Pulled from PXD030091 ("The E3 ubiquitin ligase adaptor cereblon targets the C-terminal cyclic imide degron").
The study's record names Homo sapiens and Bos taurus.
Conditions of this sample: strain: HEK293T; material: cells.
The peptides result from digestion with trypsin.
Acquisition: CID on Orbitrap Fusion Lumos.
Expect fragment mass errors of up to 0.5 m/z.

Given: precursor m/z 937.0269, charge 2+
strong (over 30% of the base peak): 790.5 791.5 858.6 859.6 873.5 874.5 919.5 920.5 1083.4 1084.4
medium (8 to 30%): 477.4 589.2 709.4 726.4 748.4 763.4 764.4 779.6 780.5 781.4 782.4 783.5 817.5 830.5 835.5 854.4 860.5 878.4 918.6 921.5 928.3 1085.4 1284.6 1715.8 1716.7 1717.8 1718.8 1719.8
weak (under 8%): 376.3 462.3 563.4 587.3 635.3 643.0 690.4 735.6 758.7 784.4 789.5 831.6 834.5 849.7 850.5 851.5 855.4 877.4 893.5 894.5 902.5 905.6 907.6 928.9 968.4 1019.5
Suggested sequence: (+229.16)-SSGQHQNDK(+229.16)GK(+229.16), very high
Elemental formula: C70[13C]12H136N21[15N]3O25
Theoretical neutral mass: 1872.0422 Da
Mass error: -1.6 ppm
Bond coverage: 6 of 10
Protein match: Basigin (BSG, P35613)
Position in protein: 367-377
Taxon: Homo sapiens
Assigned peaks: y3 at 790.5; b8 at 1083.4; b8 isotope at 1084.4; y3 isotope at 791.5; b5-NH3 at 709.4; prec-H2O^2 at 928.3; b4 at 589.2; y7 at 1284.6; b5 at 726.4; b6 at 854.4; y5 at 1019.5; y4 at 905.6; b7 at 968.4; y9^2 at 735.6; y7^2 at 643.0